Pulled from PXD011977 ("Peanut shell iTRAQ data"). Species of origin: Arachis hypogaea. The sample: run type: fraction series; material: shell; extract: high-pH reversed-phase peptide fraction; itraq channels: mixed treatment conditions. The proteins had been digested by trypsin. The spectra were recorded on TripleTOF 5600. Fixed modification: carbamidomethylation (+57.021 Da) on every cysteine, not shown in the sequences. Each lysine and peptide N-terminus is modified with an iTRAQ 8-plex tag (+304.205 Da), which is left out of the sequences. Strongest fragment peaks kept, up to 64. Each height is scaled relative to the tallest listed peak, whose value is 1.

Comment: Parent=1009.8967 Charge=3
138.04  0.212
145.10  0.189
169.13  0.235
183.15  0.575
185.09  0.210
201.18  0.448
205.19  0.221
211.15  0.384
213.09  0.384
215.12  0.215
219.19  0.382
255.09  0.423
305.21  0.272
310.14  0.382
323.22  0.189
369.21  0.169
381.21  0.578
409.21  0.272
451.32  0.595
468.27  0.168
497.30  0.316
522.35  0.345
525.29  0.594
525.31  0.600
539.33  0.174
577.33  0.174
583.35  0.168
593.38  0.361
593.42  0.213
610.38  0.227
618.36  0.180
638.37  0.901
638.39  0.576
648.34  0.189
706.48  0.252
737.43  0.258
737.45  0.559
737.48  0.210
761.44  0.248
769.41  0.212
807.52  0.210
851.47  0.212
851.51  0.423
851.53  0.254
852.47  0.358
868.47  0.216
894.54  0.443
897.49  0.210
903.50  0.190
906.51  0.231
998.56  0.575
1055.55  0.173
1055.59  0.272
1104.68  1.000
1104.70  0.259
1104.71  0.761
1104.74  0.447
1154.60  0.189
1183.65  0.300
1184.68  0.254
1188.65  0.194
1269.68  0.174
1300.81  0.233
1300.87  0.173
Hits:
1. GYLVNFGQSSGTPDPVPLSTLAAK (prob. 99%)
Molecular formula: C123[13C]14H219N33[15N]2O41 | Calculated monoisotopic mass: 3026.6538 Da | Explained intensity: 34% | Bond coverage: 14 of 23 | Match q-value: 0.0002 | Precursor neutral mass: 3026.668 Da
Ions assigned: 305.21: intact tag, 310.14: int(PDP), 451.32: y1+, 497.30: a2+, 522.35: y2+, 525.31: b2+, 593.38: y3+, 610.38: a3+, 638.37: b3+, 706.48: y4+, 737.45: b4+, 807.52: y5+, 894.54: y6+, 998.56: b6+, 1055.59: b7+, 1104.70: y8+, 1183.65: b8+, 1300.81: y10+